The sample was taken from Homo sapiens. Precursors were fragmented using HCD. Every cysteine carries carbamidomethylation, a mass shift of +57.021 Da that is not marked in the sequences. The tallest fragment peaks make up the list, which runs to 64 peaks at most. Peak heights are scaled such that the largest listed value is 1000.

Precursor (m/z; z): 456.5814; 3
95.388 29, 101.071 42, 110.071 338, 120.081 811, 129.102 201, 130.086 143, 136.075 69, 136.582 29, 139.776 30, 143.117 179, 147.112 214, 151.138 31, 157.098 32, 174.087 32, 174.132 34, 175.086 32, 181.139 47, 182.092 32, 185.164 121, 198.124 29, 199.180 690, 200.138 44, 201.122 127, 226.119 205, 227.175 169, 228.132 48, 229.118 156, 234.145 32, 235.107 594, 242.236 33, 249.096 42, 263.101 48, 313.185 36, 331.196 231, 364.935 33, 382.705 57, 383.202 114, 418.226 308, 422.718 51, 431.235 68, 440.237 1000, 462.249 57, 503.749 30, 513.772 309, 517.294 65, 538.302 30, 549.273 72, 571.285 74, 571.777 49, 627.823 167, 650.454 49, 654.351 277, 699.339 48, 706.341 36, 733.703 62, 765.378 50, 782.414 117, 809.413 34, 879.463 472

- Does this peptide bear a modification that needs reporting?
  No reportable modification.

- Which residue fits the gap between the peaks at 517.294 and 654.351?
  The residue matching the gap of 137.057 is histidine (H), residue mass 137.059.

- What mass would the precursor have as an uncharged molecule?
  1366.722 Da = 3 × (m/z − 1.00728).

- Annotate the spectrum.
  y1 147.112, y2 234.145, y3 331.196, y4 418.226, y5 517.294, y6 654.351, y7 782.414, y8 879.463, y8(2+) 440.237, y9(2+) 513.772, y10(2+) 571.285, y11(2+) 627.823, b2 227.175, y1-H2O 129.102, y1-NH3 130.086, y3-H2O 313.185, y3-H2O(2+) 157.098, y7-NH3 765.378, y7-H2O(2+) 382.705, y7-NH3(2+) 383.202, y8-H2O(2+) 431.235, a2 199.180, internal PQ-CO 198.124, internal LD-CO 201.122, internal PQ 226.119, internal LD 229.118, internal DF-CO 235.107, internal DF 263.101, internal PQHVS 549.273, Imm-Q 101.071, Imm-H 110.071, Imm-F 120.081

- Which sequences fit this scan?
  ILDFPQHVSPSK - 0.99

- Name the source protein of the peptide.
  Thimet oligopeptidase (THOP1, P52888), residues 81 to 92.